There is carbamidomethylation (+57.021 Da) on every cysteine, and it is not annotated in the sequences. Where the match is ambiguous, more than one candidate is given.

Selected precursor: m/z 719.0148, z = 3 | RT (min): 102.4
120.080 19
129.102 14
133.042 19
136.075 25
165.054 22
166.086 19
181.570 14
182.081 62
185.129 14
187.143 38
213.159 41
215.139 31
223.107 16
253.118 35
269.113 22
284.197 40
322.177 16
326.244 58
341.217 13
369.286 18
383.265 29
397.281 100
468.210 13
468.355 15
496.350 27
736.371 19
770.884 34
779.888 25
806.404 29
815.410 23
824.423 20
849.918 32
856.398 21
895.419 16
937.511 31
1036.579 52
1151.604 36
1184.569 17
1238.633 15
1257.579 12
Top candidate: TILNPHIHLMGDESACIAY (prob. 0.90)
Modified residues: only the fixed ones; Monoisotopic mass: 2154.0238 Da; Bond coverage: 7 of 18; Protein match: Calcium/calmodulin-dependent protein kinase type II subunit alpha (CAMK2A, Q9UQM7); Protein's organism: Homo sapiens; Observed mass: 2154.023 Da; Termini: one end was not made by the enzyme; Residues whose order the peaks leave open: T1-I2, L3-E13
Fragment annotation: y1 182.081 | y2 253.118 | b2 215.139 | b13++ 736.371 | b14++ 779.888 | b15++ 815.410 | b16++ 895.419 | b14-H2O++ 770.884 | b15-H2O++ 806.404 | a2 187.143 | int(ILN) 341.217 | Imm-C(cam) 133.042 | Imm-Y 136.075

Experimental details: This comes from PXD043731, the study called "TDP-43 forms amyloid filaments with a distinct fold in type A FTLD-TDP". The sample was obtained from Homo sapiens. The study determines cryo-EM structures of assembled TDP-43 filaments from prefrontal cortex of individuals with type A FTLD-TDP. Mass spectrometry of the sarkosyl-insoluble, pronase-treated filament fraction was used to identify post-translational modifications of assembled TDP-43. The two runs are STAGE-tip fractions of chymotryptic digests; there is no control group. Cleaved with chymotrypsin. Instrument = Orbitrap Eclipse; fragmentation = HCD.